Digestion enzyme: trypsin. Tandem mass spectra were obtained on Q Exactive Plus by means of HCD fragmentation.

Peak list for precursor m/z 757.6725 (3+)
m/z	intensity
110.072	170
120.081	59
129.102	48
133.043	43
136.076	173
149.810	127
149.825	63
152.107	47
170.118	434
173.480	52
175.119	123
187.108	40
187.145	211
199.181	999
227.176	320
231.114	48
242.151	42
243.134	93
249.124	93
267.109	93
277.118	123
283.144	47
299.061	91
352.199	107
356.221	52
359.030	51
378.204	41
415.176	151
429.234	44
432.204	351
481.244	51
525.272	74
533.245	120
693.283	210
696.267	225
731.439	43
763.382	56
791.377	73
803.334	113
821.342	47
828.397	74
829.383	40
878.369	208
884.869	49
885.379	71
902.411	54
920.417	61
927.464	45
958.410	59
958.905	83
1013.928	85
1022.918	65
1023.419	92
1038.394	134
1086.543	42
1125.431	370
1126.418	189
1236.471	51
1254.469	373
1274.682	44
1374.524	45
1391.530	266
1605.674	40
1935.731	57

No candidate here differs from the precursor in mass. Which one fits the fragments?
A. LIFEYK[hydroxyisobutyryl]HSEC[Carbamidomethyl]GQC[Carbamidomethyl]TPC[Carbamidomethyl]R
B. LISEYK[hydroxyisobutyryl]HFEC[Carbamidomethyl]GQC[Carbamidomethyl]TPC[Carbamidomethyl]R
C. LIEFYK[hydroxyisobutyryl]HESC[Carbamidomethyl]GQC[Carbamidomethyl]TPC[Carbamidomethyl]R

Candidate C, LIEFYK[hydroxyisobutyryl]HESC[Carbamidomethyl]GQC[Carbamidomethyl]TPC[Carbamidomethyl]R.

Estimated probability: 90%
Peak assignments: 110.07 (immonium H) | 120.08 (immonium F) | 133.04 (immonium C(cam)) | 136.08 (immonium Y) | 175.12 (y1) | 199.18 (a2) | 227.18 (b2) | 243.13 (internal IE) | 249.12 (internal EF-CO) | 267.11 (internal HE) | 277.12 (internal EF) | 352.20 (internal K[hydroxyisobutyryl]H) | 356.22 (b3) | 378.20 (internal YK[hydroxyisobutyryl]) | 415.18 (y3-NH3) | 432.20 (y3) | 481.24 (internal K[hydroxyisobutyryl]HE) | 525.27 (internal FYK[hydroxyisobutyryl]) | 693.28 (y5) | 696.27 (y11^2) | 803.33 (y12^2) | 821.34 (y6) | 878.37 (y7) | 884.87 (y13^2) | 885.38 (y13^2 iso1) | 920.42 (b14^2) | 958.41 (y14^2) | 958.91 (y14^2 iso1) | 1022.92 (y15^2) | 1023.42 (y15^2 iso1) | 1038.39 (y8) | 1125.43 (y9) | 1236.47 (y10-H2O) | 1254.47 (y10) | 1391.53 (y11) | 1605.67 (y12)